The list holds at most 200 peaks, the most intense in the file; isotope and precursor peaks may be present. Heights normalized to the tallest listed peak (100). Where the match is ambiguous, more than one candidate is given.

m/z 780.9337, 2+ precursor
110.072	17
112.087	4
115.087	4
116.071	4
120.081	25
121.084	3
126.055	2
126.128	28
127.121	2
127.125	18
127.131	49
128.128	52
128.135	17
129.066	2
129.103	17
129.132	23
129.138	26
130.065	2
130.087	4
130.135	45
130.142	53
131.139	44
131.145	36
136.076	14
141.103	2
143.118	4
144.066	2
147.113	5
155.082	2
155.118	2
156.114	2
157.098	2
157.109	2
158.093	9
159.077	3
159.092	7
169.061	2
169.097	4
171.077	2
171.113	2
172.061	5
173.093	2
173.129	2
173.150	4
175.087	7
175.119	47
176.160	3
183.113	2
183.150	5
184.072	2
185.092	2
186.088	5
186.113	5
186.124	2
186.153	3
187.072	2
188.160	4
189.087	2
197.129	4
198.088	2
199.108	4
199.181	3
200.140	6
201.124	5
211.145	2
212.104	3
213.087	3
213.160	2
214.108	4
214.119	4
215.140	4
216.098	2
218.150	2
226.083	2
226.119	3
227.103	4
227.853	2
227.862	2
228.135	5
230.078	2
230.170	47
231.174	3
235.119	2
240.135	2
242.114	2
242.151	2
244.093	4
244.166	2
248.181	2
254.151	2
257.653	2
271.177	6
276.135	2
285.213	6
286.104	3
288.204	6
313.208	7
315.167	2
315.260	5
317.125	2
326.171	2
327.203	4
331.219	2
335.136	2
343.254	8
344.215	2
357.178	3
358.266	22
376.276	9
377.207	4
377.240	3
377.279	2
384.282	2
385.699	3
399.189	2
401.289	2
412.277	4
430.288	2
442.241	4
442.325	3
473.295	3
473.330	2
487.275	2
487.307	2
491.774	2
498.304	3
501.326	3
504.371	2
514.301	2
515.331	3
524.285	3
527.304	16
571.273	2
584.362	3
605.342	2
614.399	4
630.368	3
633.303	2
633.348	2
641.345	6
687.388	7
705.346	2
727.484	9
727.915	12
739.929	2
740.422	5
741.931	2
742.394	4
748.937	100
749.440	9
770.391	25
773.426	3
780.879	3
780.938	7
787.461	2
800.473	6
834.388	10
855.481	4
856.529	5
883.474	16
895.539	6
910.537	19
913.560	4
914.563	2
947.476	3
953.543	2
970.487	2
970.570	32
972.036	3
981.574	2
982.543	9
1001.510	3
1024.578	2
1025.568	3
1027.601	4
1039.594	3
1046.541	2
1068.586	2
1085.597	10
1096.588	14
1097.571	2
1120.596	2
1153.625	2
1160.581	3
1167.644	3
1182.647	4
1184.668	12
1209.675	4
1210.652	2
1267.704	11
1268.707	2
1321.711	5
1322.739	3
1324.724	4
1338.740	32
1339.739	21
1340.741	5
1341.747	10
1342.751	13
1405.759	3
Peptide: [TMT6plex]-M[Oxidation]VDNEIVNILR
Confidence: confident
Matched intensity: 57%; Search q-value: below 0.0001; Observed mass: 1559.853 Da; Order not shown by the fragments: none
Matched peaks: [(112.087, "imm(R-17)"), (126.128, "reporter"), (127.121, "reporter"), (127.125, "reporter"), (127.131, "reporter"), (128.128, "reporter"), (128.135, "reporter"), (129.132, "reporter"), (129.138, "reporter"), (130.135, "reporter"), (130.142, "reporter"), (131.139, "reporter"), (131.145, "reporter"), (157.109, "y1-18"), (158.093, "y1-17"), (175.119, "y1"), (230.170, "intact tag"), (231.174, "intact tag isotope"), (271.177, "y2-17"), (288.204, "y2"), (377.207, "b1"), (401.289, "y3"), (412.277, "b2-64"), (498.304, "y4-17"), (515.331, "y4"), (527.304, "b3-64"), (614.399, "y5"), (641.345, "b4-64"), (705.346, "b4"), (727.484, "y6"), (748.937, "precursor-64^2"), (749.440, "precursor-64^2 isotope"), (770.391, "b5-64"), (780.938, "precursor^2"), (834.388, "b5"), (856.529, "y7"), (883.474, "b6-64"), (947.476, "b6"), (953.543, "y8-17"), (970.570, "y8"), (982.543, "b7-64"), (1046.541, "b7"), (1085.597, "y9"), (1096.588, "b8-64"), (1160.581, "b8"), (1167.644, "y10-17"), (1184.668, "y10"), (1209.675, "b9-64")]

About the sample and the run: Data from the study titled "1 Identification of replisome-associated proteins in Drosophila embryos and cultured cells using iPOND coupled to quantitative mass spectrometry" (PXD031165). The sample originates from Drosophila melanogaster. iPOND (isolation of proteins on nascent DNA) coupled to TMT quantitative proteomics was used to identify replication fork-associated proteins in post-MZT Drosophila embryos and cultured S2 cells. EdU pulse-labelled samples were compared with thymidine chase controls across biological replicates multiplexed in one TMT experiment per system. Sample conditions: extract: iPOND streptavidin pull-down of EdU-labelled nascent chromatin; multiplexed conditions: EdU pulse and thymidine chase replicates. For digestion, trypsin was used. Fragmentation = HCD.